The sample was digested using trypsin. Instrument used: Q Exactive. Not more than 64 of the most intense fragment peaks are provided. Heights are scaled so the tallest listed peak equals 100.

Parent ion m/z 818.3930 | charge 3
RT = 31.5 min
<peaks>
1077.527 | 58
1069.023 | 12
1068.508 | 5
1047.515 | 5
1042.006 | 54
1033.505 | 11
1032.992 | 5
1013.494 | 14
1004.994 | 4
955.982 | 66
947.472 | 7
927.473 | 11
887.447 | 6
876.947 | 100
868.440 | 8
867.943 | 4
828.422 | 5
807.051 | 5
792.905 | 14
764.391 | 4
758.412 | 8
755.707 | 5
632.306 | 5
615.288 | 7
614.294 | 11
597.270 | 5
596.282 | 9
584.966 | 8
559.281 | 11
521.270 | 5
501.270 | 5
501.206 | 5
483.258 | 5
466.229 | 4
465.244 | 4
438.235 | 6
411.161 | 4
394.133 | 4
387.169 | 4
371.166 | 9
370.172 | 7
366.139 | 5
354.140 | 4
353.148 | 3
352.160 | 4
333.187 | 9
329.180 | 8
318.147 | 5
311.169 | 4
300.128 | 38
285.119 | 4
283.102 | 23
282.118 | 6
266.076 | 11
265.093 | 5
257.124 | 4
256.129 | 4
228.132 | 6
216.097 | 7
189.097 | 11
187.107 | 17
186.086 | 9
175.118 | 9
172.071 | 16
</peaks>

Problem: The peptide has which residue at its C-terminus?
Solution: Residue: arginine (R).

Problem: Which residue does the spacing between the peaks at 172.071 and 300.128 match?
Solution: They sit 128.057 apart, and that matches glutamine (Q) (residue mass 128.059).

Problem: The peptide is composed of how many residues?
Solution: 25 amino acid residues.

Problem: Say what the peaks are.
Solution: y1+ at 175.118, y3+ at 333.187, y5+ at 559.281, y7+ at 758.412, y8+ at 887.447, y14++ at 764.391, y15++ at 792.905, y16++ at 828.422, y17++ at 876.947, y18++ at 927.473, y19++ at 955.982, y20++ at 1013.494, y21++ at 1042.006, y22++ at 1077.527, b2+ at 172.071, b3+ at 300.128, b4+ at 371.166, y17-H2O++ at 867.943, y17-NH3++ at 868.440, y19-NH3++ at 947.472, y21-H2O++ at 1032.992, b3-H2O+ at 282.118, b3-NH3+ at 283.102, b4-NH3+ at 354.140, b5-NH3+ at 411.161, int(GQ) at 186.086, int(GTP) at 256.129, int(GQA) at 257.124, int(EAK-H2O) at 311.169, int(EAK) at 329.180

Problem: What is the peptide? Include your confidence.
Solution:
1. NGQAGDGTPAGAANRVEEAKPEASR (prob. 99%)

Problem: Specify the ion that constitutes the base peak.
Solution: Peak at m/z 876.947, assigned y17++: the last 17 residues (PAGAANRVEEAKPEASR), charge 2+.

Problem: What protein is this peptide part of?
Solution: RND efflux system, membrane fusion protein (NITMOv2_0024, A0A0K2G6A9), residues 388 to 412.

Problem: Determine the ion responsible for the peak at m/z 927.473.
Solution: At m/z 927.473 the ion is y18++, which denotes the last 18 residues (TPAGAANRVEEAKPEASR), charge 2+.

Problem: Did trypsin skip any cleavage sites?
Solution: The number of missed sites is 1: after R15.